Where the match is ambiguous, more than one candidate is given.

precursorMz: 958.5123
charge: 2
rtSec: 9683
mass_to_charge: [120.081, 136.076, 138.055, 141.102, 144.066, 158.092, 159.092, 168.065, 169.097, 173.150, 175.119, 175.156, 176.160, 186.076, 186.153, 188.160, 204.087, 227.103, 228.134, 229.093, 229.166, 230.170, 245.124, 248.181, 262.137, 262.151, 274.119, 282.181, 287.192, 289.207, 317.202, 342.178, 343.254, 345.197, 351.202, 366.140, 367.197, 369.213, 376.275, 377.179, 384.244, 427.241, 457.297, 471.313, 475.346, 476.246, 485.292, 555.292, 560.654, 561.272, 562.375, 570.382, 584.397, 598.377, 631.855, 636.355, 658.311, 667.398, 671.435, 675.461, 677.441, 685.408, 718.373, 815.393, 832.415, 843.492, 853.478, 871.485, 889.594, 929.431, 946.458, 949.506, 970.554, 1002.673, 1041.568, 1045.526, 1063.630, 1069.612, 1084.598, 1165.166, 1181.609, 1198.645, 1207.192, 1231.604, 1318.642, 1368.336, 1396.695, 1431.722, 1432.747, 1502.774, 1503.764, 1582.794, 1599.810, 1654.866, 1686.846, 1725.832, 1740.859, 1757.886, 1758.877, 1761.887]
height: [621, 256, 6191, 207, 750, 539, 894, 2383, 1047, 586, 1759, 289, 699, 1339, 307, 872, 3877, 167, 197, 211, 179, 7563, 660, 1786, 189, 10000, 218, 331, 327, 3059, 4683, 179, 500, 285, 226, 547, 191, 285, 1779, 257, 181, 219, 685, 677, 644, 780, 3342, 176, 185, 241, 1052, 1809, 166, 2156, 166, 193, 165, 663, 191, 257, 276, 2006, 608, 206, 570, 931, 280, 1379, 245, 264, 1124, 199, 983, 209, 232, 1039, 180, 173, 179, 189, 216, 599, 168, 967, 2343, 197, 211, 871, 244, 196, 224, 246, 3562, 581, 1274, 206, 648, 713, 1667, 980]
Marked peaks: 175.119 is y1; 262.151 is y2; 377.179 is y3; 476.246 is y4; 718.373 is y6; 832.415 is y7; 946.458 is y8; 1045.526 is y9; 1231.604 is y10; 1318.642 is y11; 1431.722 is y12; 1599.810 is y14; 317.202 is b1; 485.292 is b3; 598.377 is b4; 685.408 is b5; 871.485 is b6; 970.554 is b7; 1084.598 is b8; 1198.645 is b9; 1654.866 is b13; 158.092 is y1-NH3; 245.124 is y2-NH3; 815.393 is y7-NH3; 929.431 is y8-NH3; 1582.794 is y14-NH3; 667.398 is b5-H2O; 853.478 is b6-H2O; 1181.609 is b9-NH3; 289.207 is a1; 457.297 is a3; 570.382 is a4; 843.492 is a6; 949.506 is parent-H2O 2+; 141.102 is int(PA-CO); 169.097 is int(PA); 228.134 is int(NL); 229.093 is int(NN); 274.119 is int(SW); 282.181 is int(PAI); 342.178 is int(NNL); 369.213 is int(PAIS); 555.292 is int(PAISW); 159.092 is imm W; 230.170 is intact tag
Proposed sequence: (tmt)-SPAISWVNNLEVDSR
Confidence in the match: fairly confident
PTMs: a TMT 6/10/11-plex tag on the N-terminus | Chemical formula: C81[13C]4H135N22[15N]O27 | Precursor mass error: +5.1 ppm | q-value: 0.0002 | Source protein: UDP-glucose:glycoprotein glucosyltransferase 1 (UGGT1, Q9NYU2) | Taxon: Homo sapiens | Precursor neutral mass: 1915.010 Da | Residues whose order the peaks leave open: P2-A3, L10-E11

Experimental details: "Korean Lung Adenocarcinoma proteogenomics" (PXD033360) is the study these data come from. Sample: Homo sapiens. Experimental condition: material: lung tissue; clinical group: never-smoker lung adenocarcinoma without EGFR or ALK alteration; extract: tryptic peptides, high-pH reversed-phase fraction, global proteome; fraction: 21. Proteolysis: trypsin. Instrument used: Q Exactive. Fragmentation used: HCD.